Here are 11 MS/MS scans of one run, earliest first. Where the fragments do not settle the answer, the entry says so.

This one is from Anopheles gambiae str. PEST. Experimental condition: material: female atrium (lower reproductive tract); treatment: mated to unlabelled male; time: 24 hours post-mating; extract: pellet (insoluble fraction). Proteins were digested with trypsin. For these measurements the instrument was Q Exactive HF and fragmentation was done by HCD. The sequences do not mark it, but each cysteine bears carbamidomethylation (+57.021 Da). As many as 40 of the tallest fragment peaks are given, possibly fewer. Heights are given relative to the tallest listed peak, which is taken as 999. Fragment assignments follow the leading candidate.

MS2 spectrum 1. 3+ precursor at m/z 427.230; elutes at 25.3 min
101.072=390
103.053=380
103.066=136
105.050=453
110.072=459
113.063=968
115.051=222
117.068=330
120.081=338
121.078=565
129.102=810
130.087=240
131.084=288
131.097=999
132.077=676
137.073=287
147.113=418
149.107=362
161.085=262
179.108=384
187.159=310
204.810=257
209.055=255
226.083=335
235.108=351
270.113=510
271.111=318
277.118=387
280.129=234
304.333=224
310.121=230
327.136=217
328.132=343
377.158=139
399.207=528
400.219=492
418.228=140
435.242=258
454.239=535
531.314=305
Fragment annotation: 101.072 = imm(Q), 110.072 = imm(H), 129.102 = y1-H2O, 130.087 = y1-NH3, 147.113 = y1, 226.083 = b2-NH3, 400.219 = y3-H2O, 418.228 = y3, 454.239 = y7-NH3²⁺, 531.314 = y4
Candidates:
1. NQLQQHIE[+14.0157]QK	low

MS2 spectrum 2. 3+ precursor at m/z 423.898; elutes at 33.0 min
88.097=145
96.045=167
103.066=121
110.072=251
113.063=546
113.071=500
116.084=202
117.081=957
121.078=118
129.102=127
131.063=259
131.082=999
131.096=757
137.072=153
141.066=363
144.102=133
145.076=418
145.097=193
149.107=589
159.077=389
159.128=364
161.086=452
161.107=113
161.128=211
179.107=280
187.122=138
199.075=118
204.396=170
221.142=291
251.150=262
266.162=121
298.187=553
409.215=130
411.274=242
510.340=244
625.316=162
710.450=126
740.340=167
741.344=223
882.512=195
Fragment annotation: none
Candidates: unassigned

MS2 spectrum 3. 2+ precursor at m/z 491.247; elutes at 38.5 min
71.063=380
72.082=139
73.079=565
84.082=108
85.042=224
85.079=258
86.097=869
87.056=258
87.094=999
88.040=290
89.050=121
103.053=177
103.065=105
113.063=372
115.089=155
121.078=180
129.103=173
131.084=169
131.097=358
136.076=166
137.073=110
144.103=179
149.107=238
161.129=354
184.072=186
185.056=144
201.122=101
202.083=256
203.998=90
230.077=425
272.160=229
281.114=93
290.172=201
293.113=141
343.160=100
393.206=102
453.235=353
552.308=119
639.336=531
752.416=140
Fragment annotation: 72.082 = imm(V), 84.082 = imm(K-NH3), 86.097 = imm(L/I), 87.056 = a1, 88.040 = imm(D), 129.103 = y1-H2O, 136.076 = imm(Y), 202.083 = a2, 230.077 = b2, 272.160 = y2-H2O, 290.172 = y2, 343.160 = b3, 453.235 = y3, 552.308 = y4, 639.336 = y5, 752.416 = y6
Candidates:
1. NDISVYE[+14.0157]K	low
2. NDISVYEK[+14.0157]	very low
Same sequence; the site is what is uncertain.

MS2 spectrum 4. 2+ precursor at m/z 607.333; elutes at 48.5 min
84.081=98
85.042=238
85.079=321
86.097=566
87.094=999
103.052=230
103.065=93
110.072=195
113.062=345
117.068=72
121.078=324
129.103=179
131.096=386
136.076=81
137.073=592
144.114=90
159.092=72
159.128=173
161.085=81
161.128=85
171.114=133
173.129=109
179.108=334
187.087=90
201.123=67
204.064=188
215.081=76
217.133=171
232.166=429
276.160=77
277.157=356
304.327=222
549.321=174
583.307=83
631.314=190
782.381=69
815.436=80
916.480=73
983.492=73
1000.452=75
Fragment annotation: none
Candidates: no confident match

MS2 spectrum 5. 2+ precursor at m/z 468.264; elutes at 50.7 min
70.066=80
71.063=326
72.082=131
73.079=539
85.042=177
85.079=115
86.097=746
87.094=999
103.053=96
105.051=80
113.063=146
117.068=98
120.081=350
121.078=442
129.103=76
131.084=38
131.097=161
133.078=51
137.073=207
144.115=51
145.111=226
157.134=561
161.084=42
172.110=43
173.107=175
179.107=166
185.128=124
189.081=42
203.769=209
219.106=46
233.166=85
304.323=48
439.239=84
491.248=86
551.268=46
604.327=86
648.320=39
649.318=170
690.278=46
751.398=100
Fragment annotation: 86.097 = imm(L/I), 120.081 = imm(F), 129.103 = y1-H2O, 157.134 = a2, 185.128 = b2, 491.248 = y4, 604.327 = y5, 751.398 = y6
Candidates:
1. AIFLNE[+14.0157]SK	low

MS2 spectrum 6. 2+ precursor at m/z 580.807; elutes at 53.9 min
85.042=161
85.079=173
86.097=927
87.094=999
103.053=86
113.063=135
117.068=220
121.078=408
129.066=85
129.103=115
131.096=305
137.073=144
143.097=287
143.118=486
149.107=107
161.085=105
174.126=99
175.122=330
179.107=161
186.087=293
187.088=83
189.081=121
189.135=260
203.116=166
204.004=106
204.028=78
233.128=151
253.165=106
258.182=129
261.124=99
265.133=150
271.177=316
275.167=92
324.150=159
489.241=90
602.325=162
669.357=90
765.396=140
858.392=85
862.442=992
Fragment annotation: 86.097 = imm(L/I), 129.066 = b2, 186.087 = b3, 489.241 = y4, 602.325 = y5, 765.396 = y6, 862.442 = y7
Candidates:
1. GAGIPYLAND[+14.0157]R	low
2. GAGIPYLANDR[+14.0157]	very low
Same sequence; the site is what is uncertain.

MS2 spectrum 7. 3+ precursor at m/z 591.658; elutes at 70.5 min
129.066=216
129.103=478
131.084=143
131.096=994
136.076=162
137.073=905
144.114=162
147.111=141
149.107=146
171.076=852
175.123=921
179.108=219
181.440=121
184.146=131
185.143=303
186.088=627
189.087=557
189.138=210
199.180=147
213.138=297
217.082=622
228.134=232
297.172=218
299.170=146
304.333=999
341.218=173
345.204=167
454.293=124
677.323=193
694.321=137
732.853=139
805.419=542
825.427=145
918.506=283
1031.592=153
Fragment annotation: 129.103 = y1-H2O, 147.111 = y1, 179.108 = y3-NH3²⁺, 189.087 = a2, 217.082 = b2, 299.170 = GQL internal, 341.218 = LLN internal, 677.323 = y5, 805.419 = y6, 918.506 = y7, 1031.592 = y8
Candidates:
1. TDGQLLNLIKE[+14.0157]CNLK	low

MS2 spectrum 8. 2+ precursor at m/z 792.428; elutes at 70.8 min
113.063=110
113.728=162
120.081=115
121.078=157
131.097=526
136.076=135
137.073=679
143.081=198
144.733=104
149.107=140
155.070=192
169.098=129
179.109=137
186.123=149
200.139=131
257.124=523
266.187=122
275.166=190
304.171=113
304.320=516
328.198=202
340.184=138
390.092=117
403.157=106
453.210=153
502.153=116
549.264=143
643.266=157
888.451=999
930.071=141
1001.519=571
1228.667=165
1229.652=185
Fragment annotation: 143.081 = b2, 257.124 = b3, 340.184 = PLE internal, 453.210 = b5-NH3, 549.264 = y4, 888.451 = y7, 1001.519 = y8, 1228.667 = y10
Candidates:
1. AANVNILPLEE[+14.0157]CVK	very low

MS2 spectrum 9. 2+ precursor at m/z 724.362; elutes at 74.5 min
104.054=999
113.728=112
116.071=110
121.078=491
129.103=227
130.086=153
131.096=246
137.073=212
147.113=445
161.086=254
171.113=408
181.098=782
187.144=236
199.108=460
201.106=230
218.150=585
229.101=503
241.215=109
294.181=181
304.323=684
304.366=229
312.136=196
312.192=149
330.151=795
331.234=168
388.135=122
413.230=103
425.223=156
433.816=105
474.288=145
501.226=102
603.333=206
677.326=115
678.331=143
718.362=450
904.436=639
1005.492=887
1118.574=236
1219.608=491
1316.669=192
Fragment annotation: 104.054 = imm(M), 129.103 = y1-H2O, 130.086 = y1-NH3, 147.113 = y1, 171.113 = PT-CO internal, 181.098 = PT-H2O internal, 199.108 = PT internal, 201.106 = a2, 218.150 = y2, 229.101 = b2, 294.181 = PTL-H2O internal, 312.136 = b3-H2O, 312.192 = PTL internal, 330.151 = b3, 331.234 = y3, 388.135 = DEE[+14.0157] internal, 425.223 = b4-H2O, 474.288 = y4, 603.333 = y5, 718.362 = y6, 904.436 = y7, 1005.492 = y8, 1118.574 = y9, 1219.608 = y10, 1316.669 = y11
Candidates:
1. MPTLTWDEE[+14.0157]LAK	moderate
2. MPTLTWDE[+14.0157]ELAK	very low
Same sequence; the site is what is uncertain.

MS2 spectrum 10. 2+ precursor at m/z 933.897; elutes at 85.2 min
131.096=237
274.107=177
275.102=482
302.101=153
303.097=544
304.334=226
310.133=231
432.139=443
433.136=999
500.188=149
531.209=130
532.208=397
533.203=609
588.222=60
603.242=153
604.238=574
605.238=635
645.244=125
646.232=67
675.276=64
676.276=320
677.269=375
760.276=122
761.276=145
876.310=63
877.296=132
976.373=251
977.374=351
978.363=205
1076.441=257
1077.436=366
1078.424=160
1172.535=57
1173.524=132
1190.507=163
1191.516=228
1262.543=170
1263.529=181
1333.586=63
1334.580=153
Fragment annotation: none
Candidates: no confident match

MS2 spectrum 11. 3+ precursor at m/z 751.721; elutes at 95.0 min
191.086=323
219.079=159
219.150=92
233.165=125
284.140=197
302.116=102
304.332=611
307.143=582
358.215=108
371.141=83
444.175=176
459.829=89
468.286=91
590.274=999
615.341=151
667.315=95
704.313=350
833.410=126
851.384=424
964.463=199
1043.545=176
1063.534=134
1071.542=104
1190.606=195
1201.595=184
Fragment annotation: 191.086 = a2, 219.079 = b2, 284.140 = PW internal, 302.116 = b3-H2O, 307.143 = y2, 590.274 = y4, 704.313 = y5, 833.410 = b7, 851.384 = y6, 964.463 = y7, 1043.545 = b9, 1063.534 = y8, 1190.606 = b10
Candidates:
1. SMTE[+14.0157]IKEPLFVLFNPWCK	low
2. SMTEIKE[+14.0157]PLFVLFNPWCK	low
Same sequence; the site is what is uncertain.